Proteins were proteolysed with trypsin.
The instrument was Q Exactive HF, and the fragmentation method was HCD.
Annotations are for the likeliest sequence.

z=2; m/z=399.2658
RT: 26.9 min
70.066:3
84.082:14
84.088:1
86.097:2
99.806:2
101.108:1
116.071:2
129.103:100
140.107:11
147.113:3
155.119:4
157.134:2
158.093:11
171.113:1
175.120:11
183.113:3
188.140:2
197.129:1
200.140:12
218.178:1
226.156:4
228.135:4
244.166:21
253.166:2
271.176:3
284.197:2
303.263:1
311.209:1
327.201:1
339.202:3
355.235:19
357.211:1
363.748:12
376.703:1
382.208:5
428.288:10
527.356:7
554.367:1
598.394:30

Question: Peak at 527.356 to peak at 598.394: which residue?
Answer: A residue mass of 71.037, that of alanine (A), matches the observed gap of 71.038.

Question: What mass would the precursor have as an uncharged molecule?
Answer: With 1.00728 as the proton mass, (m/z − 1.00728) × 2 = 796.517 Da.

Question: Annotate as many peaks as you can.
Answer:
immonium P 70.066
immonium K-NH3 84.082
immonium K 101.108
y1-H2O 129.103
y1 147.113
AV internal 171.113
b2-NH3 183.113
b2 200.140
y2-H2O 226.156
y2 244.166
b3-H2O 253.166
b3 271.176
VK[Propionyl] internal 284.197
y6-NH3++ 355.235
y6++ 363.748
y3 428.288
y4 527.356
b5 554.367
y5 598.394

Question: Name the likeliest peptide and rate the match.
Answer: AKAVK[Propionyl]PK, high, 90%